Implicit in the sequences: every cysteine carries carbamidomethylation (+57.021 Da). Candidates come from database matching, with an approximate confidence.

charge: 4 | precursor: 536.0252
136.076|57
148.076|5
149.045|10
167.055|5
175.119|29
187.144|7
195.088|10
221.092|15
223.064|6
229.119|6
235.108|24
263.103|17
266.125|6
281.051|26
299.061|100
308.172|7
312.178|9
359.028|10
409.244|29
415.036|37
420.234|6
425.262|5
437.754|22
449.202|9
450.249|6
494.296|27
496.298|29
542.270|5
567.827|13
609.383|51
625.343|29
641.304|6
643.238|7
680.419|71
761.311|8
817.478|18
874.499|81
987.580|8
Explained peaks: y1 175.12; y2 312.18; y3 425.26; y4 496.30; y5 609.38; y6 680.42; y7 817.48; y7^2 409.24; y8 874.50; y8^2 437.75; y9 987.58; y9^2 494.30; y10^2 567.83; y11^2 625.34; b2 221.09; b4 449.20; b7-18 761.31; int(GH) 195.09; int(LD) 229.12; int(DF-28) 235.11; int(DF) 263.10; int(GHA) 266.13; int(IGH) 308.17; Y immonium 136.08
Candidate sequences:
#1 YGLDDNTIDFIGHALALHR: almost certain
Formula: C96H145N27O29; Monoisotopic mass: 2140.0702 Da; Bonds covered: 13 of 18; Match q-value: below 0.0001; Protein match: Guanosine nucleotide diphosphate dissociation inhibitor (KK1_021077, A0A151UC16); Residues: 174-192; Species: Cajanus cajan; Measured neutral mass: 2140.072 Da; Residues the ladder does not order: Y1-G2, L3-D4, D5-I8

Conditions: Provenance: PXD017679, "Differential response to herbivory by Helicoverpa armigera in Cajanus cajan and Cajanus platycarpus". The sample originates from Cajanus cajan. Leaf proteomes of pod borer susceptible Cajanus cajan and resistant wild relative Cajanus platycarpus are compared after Helicoverpa armigera herbivory. The design likely includes control and herbivore-fed leaves at time points such as 96 h. The sample: material: leaf. Cleaved with trypsin. Tandem mass spectra were obtained on Q Exactive HF.